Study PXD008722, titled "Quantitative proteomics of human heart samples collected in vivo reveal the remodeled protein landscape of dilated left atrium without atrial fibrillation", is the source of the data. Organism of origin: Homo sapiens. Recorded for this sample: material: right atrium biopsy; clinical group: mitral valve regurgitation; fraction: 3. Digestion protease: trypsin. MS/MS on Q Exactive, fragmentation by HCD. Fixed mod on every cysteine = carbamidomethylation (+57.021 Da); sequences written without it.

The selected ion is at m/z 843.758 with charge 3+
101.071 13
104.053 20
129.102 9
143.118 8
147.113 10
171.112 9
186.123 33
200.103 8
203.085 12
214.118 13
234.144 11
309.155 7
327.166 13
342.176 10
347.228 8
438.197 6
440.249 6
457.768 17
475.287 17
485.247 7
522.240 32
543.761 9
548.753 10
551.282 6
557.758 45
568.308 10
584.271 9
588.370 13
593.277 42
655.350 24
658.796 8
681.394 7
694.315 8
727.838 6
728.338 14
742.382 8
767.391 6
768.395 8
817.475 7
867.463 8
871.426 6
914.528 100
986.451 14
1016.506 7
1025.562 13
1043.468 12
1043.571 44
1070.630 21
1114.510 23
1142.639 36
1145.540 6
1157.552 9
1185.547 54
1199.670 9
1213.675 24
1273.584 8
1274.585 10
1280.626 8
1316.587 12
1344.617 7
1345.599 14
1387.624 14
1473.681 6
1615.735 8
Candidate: RQAEGLSEDGAAMAVEPTQIQLSK
How sure: confident
Modifications: none
Formula: C105H177N31O39S
Theoretical neutral mass: 2528.2541 Da
Share of listed intensity explained: 78%
From protein: Dystrophin (DMD, P11532)
Species: Homo sapiens
Fragment annotation:
101.071 13 imm. Q
104.053 20 imm. M
129.102 9 y1-H2O
143.118 8 int GL-CO
147.113 10 y1
171.112 9 int GL
186.123 33 none
200.103 8 int QA
203.085 12 int AM
214.118 13 none
234.144 11 y2
309.155 7 int PTQ-H2O
327.166 13 int PTQ
342.176 10 none
347.228 8 y3
438.197 6 none
440.249 6 int PTQI
457.768 17 y8++
475.287 17 y4
485.247 7 b4
522.240 32 b10++
543.761 9 none
548.753 10 b11-H2O++
551.282 6 none
557.758 45 b11++
568.308 10 int PTQIQ
584.271 9 b12-H2O++
588.370 13 y5
593.277 42 b12++
655.350 24 b6
658.796 8 b13++
681.394 7 int PTQIQL
694.315 8 b14++
727.838 6 none
728.338 14 none
742.382 8 b7
767.391 6 none
768.395 8 none
817.475 7 y7
867.463 8 none
871.426 6 b8
914.528 100 y8
986.451 14 b9
1016.506 7 none
1025.562 13 y9-H2O
1043.468 12 b10
1043.571 44 y9
1070.630 21 none
1114.510 23 b11
1142.639 36 y10
1145.540 6 none
1157.552 9 a12
1185.547 54 b12
1199.670 9 none
1213.675 24 y11
1273.584 8 none
1274.585 10 none
1280.626 8 none
1316.587 12 b13
1344.617 7 none
1345.599 14 none
1387.624 14 b14
1473.681 6 none
1615.735 8 b16